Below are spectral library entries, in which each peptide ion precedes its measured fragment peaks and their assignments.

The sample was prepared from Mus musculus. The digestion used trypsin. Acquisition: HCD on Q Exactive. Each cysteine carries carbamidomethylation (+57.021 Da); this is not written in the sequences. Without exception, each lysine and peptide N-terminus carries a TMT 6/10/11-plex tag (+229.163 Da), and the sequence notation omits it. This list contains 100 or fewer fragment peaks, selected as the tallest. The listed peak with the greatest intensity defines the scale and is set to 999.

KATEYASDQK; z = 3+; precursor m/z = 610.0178
136.076   77 [immonium Y]
138.715   33
147.510   29
148.631   29
149.960   28
159.684   28
173.150   57
175.119   77
176.160   57
186.152   52
188.159   31
193.644   31
202.106   28
220.842   28
225.076   28
228.636   27
230.170   999 [cleaved tag]
247.197   33
280.220   155
286.485   28
294.217   66 [b1^2+]
309.043   32
315.739   120
329.736   98 [b2^2+]
338.153   34
358.619   32
359.213   86
366.262   116
376.275   283 [y1]
380.261   137 [b3^2+]
390.642   31
406.815   33
407.505   27
410.306   27
422.768   43
423.324   30
429.301   37
430.784   313
435.773   33 [b4-H2O^2+]
444.781   517 [b4^2+]
474.279   80
475.788   32
487.308   69 [y2-NH3]
504.334   421 [y2]
512.315   192
526.312   256 [b5^2+]
527.683   30
543.307   29
544.366   214
547.836   80
561.832   152 [b6^2+]
587.430   62 [b1]
596.346   35 [b7-H2O^2+]
602.387   50
604.343   39 [precursor-NH3^3+]
619.360   124 [y3]
641.947   32
658.468   43 [b2]
662.358   28
662.860   255 [b8^2+]
674.355   159
706.392   254 [y4]
707.853   31
727.389   40
732.932   31
767.161   39
777.430   193 [y5]
799.943   68
826.943   35
827.456   91
834.444   63
835.460   213
835.962   382
837.842   29
860.560   57 [a4]
888.554   127 [b4]
896.504   35
897.256   31
940.491   94 [y6]
1051.618   78 [b5]
1060.587   55
1061.522   47
1063.536   54
1064.547   68
1069.523   41
1122.630   37
1123.631   42
1167.578   42
1169.588   36
1170.593   81 [y8]
1189.851   28
1241.628   68 [y9]
1324.715   75 [b8]
1333.356   29
1510.795   67
1513.355   31
1513.784   59
1517.291   43
1541.635   36
1820.719   56
Match probability: 0.99

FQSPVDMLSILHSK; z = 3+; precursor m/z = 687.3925
100.386   59
104.053   151 [immonium M]
110.071   387 [immonium H]
120.081   25 [immonium F]
142.585   20
159.092   48
166.061   35
169.134   51 [internal-PV-CO]
173.128   40 [internal-LS-CO]
182.158   20
187.681   19
197.128   27 [internal-PV]
201.123   41 [internal-LS]
217.137   24 [internal-ML-CO]
219.079   33 [internal-DM-CO]
223.156   33 [internal-LH-CO]
223.211   20
225.099   59 [internal-HS]
230.170   404 [cleaved tag]
234.124   45
239.810   21
245.131   21 [internal-ML]
247.075   49 [internal-DM]
248.181   51
251.150   85 [internal-LH]
287.663   35
291.682   112 [y3-H2O^2+]
296.669   38
300.687   234 [y3^2+]
312.155   288 [internal-PVD]
314.153   47 [internal-MLS-H2O]
314.208   20 [internal-LSI]
316.547   20
332.164   25 [internal-MLS]
336.190   45
343.254   45
345.194   70
349.245   40 [a1]
351.605   26
357.229   27 [y4^2+]
376.276   309 [y1]
377.239   108 [b1]
380.732   24
394.730   36
399.188   80 [internal-SPVD]
443.195   25 [internal-PVDM]
443.237   57
445.247   19 [internal-MLSI]
445.299   31 [y2-H2O]
446.244   22
452.242   132
462.305   35
463.307   937 [y2]
473.291   58
501.325   21
505.297   229 [b2]
517.049   19
538.296   19
541.395   23
564.331   57 [a3]
571.572   19
574.320   126 [b3-H2O]
582.356   76 [y3-H2O]
591.337   30
591.352   30
592.329   615 [b3]
599.367   26
600.366   663 [y3]
612.427   39
615.406   21
695.430   21 [y4-H2O]
713.450   319 [y4]
733.420   19
760.454   64 [a5]
762.721   19
767.239   23
788.452   139 [b5]
826.534   68 [y5]
831.490   27
834.962   21
850.772   21
879.380   19
902.474   44
903.477   999 [b6]
913.565   150 [y6]
1026.654   25 [y7]
1034.517   331 [b7]
1100.064   19
1100.648   24
1147.596   70 [b8]
1152.038   19
1156.129   24
1206.498   19
1206.643   30 [a9]
1216.623   167 [b9-H2O]
1234.633   152 [b9]
1329.719   24 [b10-H2O]
1425.327   20
1820.731   29
1982.594   24
Match probability: 0.99